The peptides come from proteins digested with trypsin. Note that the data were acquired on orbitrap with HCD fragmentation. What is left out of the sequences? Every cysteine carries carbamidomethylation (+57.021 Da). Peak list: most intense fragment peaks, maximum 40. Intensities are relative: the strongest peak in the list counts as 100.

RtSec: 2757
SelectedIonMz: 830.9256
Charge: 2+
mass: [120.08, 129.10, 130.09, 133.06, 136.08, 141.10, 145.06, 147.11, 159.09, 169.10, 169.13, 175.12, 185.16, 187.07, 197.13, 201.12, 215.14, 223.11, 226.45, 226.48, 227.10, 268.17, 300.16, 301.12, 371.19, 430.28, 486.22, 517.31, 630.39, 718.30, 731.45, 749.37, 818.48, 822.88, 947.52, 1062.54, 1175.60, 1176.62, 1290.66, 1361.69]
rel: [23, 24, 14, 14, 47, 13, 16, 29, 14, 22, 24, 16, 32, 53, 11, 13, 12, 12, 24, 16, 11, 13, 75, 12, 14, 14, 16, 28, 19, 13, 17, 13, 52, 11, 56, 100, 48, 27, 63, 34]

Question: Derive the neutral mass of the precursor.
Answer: Subtract 1.00728 from the m/z and multiply the result by 2: 1659.837 Da.

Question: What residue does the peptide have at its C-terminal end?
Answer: R, that is, arginine.

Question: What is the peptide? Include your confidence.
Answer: GELADLDESTLSAALR, probability 99%

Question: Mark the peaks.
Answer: 175.12: y1; 187.07: b2; 197.13: int(TL-H2O); 201.12: int(LS); 215.14: int(TL); 300.16: b3; 371.19: b4; 430.28: y4; 486.22: b5; 517.31: y5; 630.39: y6; 731.45: y7; 818.48: y8; 947.52: y9; 1062.54: y10; 1290.66: y12; 1361.69: y13

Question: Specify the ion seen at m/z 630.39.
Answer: The peak at m/z 630.39 is y6: the last 6 residues (LSAALR), charge 1+.

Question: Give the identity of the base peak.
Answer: That peak, m/z 1062.54, is y10: the last 10 residues (DESTLSAALR), charge 1+.

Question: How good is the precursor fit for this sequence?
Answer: From the calculated m/z, 830.9230, an error of +3.1 ppm follows.

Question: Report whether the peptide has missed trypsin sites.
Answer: Count: 0.